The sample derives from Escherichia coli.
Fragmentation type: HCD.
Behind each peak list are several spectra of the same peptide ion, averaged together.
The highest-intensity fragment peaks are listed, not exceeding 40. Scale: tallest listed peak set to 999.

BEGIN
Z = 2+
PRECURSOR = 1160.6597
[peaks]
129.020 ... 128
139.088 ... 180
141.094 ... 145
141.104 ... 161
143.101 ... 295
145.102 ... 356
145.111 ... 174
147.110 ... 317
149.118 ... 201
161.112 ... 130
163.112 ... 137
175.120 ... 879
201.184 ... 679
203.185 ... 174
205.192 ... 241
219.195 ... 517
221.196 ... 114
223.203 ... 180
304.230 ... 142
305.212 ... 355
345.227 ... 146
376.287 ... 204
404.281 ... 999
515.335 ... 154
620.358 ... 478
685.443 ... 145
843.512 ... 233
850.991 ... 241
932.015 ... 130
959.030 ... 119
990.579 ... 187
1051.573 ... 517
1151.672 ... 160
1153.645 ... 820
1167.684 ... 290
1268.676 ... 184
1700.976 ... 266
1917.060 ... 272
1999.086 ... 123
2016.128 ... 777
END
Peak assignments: 175.120 -> y1 | 345.227 -> y3 | 515.335 -> y5 | 685.443 -> y7 | 843.512 -> y9 | 990.579 -> y10 | 1153.645 -> y11 | 1268.676 -> y12 | 1700.976 -> y13 | 850.991 -> y13 2+ | 1917.060 -> y15 | 959.030 -> y15 2+ | 404.281 -> b1 | 620.358 -> b3 | 1167.684 -> b5 | 932.015 -> b12 2+ | 376.287 -> a1 | 1151.672 -> precursor-H2O 2+ | 305.212 -> tag ion
Best candidate: (itraq8)-VTDK(itraq8)DYFGTGLGIAVR 99%
PTMs: an iTRAQ 8-plex tag on the N-terminus and an iTRAQ 8-plex tag on K4
Chemical formula: C91[13C]14H170N26[15N]2O30
Monoisotopic mass: 2319.3048 Da
Share of listed intensity explained: 52%
Protein's organism: Escherichia coli